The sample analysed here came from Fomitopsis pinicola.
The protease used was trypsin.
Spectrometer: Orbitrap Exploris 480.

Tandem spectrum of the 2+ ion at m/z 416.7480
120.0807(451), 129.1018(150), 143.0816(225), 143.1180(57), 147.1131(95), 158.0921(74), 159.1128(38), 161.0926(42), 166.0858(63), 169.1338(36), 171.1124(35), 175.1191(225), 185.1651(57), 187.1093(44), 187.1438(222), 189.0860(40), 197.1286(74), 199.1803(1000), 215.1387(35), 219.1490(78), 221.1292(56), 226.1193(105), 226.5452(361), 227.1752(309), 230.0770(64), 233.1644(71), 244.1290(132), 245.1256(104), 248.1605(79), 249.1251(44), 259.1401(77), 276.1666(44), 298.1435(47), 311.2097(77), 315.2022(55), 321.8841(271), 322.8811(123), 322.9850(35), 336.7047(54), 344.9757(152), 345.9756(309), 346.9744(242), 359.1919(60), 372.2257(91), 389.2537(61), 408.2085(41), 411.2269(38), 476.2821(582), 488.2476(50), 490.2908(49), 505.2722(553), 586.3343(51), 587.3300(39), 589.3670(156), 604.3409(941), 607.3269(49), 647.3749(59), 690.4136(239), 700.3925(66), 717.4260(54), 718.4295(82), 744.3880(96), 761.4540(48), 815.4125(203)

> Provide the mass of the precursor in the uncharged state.
831.481 Da, obtained as 2 × (m/z − 1.00728).

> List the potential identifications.
1) AATISLTR	0.99

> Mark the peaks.
ion	m/z
y1	175.12
y2	276.17
y3	389.25
y4	476.28
y5	589.37
y6	690.41
y7	761.45
b2	143.08
b3	244.13
y1-NH3	158.09
y2-NH3	259.14
y3-NH3	372.23
y6-H2O++	336.70
b3-H2O	226.12

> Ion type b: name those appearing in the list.
b2 and b3.